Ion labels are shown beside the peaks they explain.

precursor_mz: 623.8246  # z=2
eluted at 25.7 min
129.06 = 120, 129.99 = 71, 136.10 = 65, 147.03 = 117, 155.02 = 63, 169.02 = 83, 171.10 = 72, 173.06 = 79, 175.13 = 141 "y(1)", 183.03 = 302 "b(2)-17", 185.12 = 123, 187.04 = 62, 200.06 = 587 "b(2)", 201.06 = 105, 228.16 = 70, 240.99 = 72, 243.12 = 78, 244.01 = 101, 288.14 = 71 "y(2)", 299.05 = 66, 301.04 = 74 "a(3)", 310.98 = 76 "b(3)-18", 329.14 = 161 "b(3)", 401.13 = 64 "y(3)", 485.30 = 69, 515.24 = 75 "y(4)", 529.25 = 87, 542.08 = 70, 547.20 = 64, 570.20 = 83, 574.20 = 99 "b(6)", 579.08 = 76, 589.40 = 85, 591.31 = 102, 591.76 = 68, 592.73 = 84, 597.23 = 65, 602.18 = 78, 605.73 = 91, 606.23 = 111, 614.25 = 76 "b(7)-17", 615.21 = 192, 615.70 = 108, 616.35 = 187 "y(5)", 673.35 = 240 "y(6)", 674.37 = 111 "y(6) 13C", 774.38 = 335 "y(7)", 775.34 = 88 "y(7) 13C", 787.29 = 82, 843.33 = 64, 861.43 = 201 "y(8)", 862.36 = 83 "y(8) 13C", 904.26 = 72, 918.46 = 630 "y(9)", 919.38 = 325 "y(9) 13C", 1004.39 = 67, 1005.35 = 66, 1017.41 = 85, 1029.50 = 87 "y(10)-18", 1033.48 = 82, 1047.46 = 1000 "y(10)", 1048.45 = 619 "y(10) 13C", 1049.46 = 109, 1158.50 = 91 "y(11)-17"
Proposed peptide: AQEGSTGTNLLR - 99%
Modified residues: none
Calculated mass: 1245.6313 Da
Explained intensity: 63%
Cleavages seen: 10 of 11
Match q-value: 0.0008
Measured neutral mass: 1245.635 Da
Residues the ladder does not order: A1-Q2

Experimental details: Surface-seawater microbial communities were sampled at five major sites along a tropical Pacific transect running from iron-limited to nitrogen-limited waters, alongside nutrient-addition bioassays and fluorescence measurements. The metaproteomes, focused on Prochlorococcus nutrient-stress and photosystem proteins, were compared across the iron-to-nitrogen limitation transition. Experimental condition: organism: marine plankton community; material: filtered near-surface seawater particles. Digestion: trypsin. Source instrument: Orbitrap Fusion. MS2 resolution: low (0.5 m/z tolerance).